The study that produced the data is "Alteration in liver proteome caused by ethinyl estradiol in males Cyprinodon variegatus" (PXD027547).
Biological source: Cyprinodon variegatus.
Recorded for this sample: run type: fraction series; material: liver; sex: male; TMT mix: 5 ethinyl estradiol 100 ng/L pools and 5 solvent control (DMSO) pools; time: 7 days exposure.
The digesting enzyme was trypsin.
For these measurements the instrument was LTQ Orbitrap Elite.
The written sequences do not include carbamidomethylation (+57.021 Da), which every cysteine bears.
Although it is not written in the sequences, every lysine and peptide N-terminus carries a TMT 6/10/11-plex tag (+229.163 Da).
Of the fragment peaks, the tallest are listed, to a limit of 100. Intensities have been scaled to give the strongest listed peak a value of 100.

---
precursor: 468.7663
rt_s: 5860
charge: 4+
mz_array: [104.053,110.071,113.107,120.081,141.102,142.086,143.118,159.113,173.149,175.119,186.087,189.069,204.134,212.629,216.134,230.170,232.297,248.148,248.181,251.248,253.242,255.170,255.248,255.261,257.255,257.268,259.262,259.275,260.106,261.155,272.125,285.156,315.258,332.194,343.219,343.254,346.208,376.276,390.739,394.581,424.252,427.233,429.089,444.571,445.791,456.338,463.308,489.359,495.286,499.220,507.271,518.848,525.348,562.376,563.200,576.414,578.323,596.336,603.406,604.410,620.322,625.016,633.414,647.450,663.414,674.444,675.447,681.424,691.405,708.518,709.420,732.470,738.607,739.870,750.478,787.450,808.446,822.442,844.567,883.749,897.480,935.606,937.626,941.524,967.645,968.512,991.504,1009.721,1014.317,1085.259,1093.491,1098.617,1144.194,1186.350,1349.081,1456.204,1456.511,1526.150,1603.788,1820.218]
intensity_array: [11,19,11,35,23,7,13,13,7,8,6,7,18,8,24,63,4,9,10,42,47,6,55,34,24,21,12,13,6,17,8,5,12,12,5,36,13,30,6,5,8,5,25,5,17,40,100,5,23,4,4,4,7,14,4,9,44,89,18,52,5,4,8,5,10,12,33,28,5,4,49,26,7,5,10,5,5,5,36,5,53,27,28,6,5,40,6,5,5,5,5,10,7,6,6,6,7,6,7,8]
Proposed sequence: HGATIMGAVGDAVSK (99%)
Calculated monoisotopic mass: 1871.0341 Da
Bonds covered: 10 of 14
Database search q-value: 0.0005
Fragment assignments: imm M = 104.053; imm H = 110.071; b2^2 = 212.629; tag ion = 230.170; b3^2 = 248.148; internal-MGA = 260.106; internal-VGD = 272.125; internal-GAVG = 285.156; b5-18^2 = 346.208; y1 = 376.276; b2 = 424.252; y2 = 463.308; b3 = 495.286; y3 = 562.376; b4-18 = 578.323; b4 = 596.336; b11^2 = 620.322; y4 = 633.414; a5 = 681.424; b5-18 = 691.405; b5 = 709.420; y6-18 = 787.450; b6-18 = 822.442; b7 = 897.480; b8 = 968.512